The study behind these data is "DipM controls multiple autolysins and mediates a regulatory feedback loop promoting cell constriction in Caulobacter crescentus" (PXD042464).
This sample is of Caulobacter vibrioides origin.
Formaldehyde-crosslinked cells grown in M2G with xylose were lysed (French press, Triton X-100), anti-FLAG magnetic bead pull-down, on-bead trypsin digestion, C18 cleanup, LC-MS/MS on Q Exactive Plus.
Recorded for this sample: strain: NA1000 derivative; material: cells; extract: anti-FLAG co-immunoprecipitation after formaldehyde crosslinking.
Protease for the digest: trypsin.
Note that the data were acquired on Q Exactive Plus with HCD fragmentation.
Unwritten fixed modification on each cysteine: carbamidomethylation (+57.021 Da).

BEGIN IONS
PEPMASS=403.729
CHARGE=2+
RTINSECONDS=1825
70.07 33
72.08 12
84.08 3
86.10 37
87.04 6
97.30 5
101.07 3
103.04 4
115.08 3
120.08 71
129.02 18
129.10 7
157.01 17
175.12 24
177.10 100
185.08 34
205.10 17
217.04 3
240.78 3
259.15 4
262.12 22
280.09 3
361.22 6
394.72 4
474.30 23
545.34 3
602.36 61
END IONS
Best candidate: GFGALSVR (0.99)
Modified residues: none
Calculated monoisotopic mass: 805.4446 Da
Matched intensity: 72%
Backbone bonds with an ion: 5 of 7
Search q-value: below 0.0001
From protein: Integration host factor subunit beta (ihfB, B8H6A5)
Residues: 47-54
Interpreted peaks: 72.08 immonium V; 86.10 immonium L/I; 120.08 immonium F; 175.12 y(1); 177.10 a(2); 205.10 b(2); 262.12 b(3); 361.22 y(3); 394.72 parent-H2O^2; 474.30 y(4); 545.34 y(5); 602.36 y(6)